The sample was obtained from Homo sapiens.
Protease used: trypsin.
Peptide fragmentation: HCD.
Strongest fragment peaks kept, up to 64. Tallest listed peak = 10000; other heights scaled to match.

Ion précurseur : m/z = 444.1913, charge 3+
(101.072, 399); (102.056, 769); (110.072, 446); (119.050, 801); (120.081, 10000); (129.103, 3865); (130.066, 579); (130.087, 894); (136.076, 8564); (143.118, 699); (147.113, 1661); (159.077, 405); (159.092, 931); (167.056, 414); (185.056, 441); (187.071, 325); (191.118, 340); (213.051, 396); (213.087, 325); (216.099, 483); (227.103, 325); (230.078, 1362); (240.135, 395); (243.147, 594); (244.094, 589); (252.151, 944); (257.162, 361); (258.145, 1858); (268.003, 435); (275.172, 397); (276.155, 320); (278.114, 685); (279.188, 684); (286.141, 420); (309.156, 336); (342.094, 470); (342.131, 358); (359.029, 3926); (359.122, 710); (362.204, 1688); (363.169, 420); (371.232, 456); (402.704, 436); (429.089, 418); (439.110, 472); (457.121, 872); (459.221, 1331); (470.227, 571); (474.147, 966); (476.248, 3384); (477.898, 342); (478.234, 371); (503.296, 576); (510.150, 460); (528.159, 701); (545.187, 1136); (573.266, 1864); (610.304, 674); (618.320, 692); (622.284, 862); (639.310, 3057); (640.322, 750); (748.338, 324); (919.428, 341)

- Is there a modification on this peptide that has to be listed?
  No modification to report.

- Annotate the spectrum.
  101.072 = imm Q; 102.056 = imm E; 120.081 = imm F; 129.103 = y1-H2O; 130.087 = y1-NH3; 136.076 = imm Y; 147.113 = y1; 159.077 = int. DA-CO; 187.071 = int. DA; 213.051 = b2-NH3; 216.099 = int. SQ; 230.078 = b2; 244.094 = int. NE; 257.162 = y2-H2O; 258.145 = y2-NH3; 275.172 = y2; 278.114 = int. YN; 342.094 = b3-NH3; 359.122 = b3; 362.204 = y3; 457.121 = b4-NH3; 459.221 = y4-NH3; 474.147 = b4; 476.248 = y4; 528.159 = b5-NH3; 545.187 = b5; 622.284 = y5-NH3; 639.310 = y5

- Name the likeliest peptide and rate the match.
  1) DNEDAFYNSQK: confident

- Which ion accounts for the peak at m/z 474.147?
  mz=474.147; ion=b4; description=the first 4 residues (DNED), charge 1+

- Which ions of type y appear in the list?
  y1, y2, y3, y4 and y5.

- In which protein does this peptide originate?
  TBC1 domain family member 4 (TBC1D4, O60343), residues 191 to 201.